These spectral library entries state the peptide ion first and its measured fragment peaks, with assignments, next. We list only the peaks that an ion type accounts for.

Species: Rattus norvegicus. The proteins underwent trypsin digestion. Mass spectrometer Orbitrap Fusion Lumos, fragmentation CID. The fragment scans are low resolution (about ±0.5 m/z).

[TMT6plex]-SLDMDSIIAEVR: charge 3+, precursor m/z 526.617
274.2; 9% "y2"
294.3; 16% "y5(2+)"
350.9; 6% "y6(2+)"
403.2; 26% "y3"
404.2; 5% "y3 M+1"
439.7; 5% "b6(2+)"
451.7; 3% "y8(2+)"
474.2; 64% "y4"
475.2; 18% "y4 M+1"
487.5; 100% "b7-H2O(2+)"
496.4; 56% "b7(2+)"
520.7; 20% "parent-H2O(3+)"
544.0; 10% "b8-H2O(2+)"
545.3; 2% "b3"
552.7; 52% "b8(2+)"
587.3; 77% "y5"
653.0; 12% "b10(2+)"
676.4; 2% "b4"
700.3; 3% "y6"
702.6; 12% "b11(2+)"
791.3; 3% "b5"
860.4; 13% "b6-H2O"
861.4; 4% "b6-H2O M+1"
878.5; 11% "b6"
879.4; 7% "b6 M+1"
973.5; 4% "b7-H2O"
991.5; 17% "b7"
992.5; 9% "b7 M+1"
Match confidence: confident

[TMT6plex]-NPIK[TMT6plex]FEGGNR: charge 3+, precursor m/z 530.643
175.2; 5% "y1"
316.2; 6% "a1"
344.2; 29% "b1"
386.1; 4% "y4-NH3"
403.2; 31% "y4"
404.2; 3% "y4 M+1"
456.4; 30% "b4(2+)"
519.0; 17% "y7(2+)"
524.9; 100% "parent-H2O(3+)"
554.3; 5% "b3"
594.4; 53% "b6(2+)"
623.0; 11% "b7(2+)"
624.0; 90% "y9(2+)"
651.5; 10% "b8(2+)"
679.4; 5% "y6"
708.4; 32% "b9(2+)"
Match confidence: confident

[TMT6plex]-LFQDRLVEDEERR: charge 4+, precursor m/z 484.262
166.3; 25% "y2(2+)"
175.1; 9% "y1"
230.7; 63% "y3(2+)"
295.3; 65% "y4(2+)"
343.3; 10% "b1"
352.8; 34% "y5(2+)"
401.4; 33% "y9(3+)"
417.2; 9% "y6(2+)"
445.5; 13% "b5(2+)"
523.4; 13% "y8(2+)"
551.6; 16% "b7(2+)"
616.0; 54% "b8(2+)"
673.4; 100% "b9(2+)"
733.4; 15% "b4"
738.1; 84% "b10(2+)"
802.5; 28% "b11(2+)"
Match confidence: confident

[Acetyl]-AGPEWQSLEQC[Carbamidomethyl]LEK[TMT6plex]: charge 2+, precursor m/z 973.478
376.3; 14% "y1"
397.2; 7% "b4"
505.4; 14% "y2"
555.3; 4% "a5"
583.3; 19% "b5"
618.4; 7% "y3"
693.2; 2% "b6-H2O"
711.3; 10% "b6"
775.5; 9% "y10(2+)"
778.4; 21% "y4"
780.4; 7% "b7-H2O"
798.4; 9% "b7"
888.4; 13% "y12(2+) or y5-H2O"
893.5; 28% "b8-H2O"
906.5; 25% "y5"
908.1; 17% "y13-H2O(2+)"
911.5; 6% "b8"
917.0; 100% "y13(2+)"
964.5; 8% "parent-H2O(2+)"
1017.6; 4% "y6-H2O"
1035.6; 34% "y6"
1040.5; 14% "b9"
1148.6; 10% "y7"
1168.6; 4% "b10"
1217.8; 6% "y8-H2O"
1235.7; 47% "y8"
1328.7; 13% "b11"
1345.7; 3% "y9-H2O"
1363.8; 13% "y9"
1441.7; 5% "b12"
1549.8; 2% "y10"
1570.8; 15% "b13"
1571.9; 2% "b13 M+1"
Match confidence: confident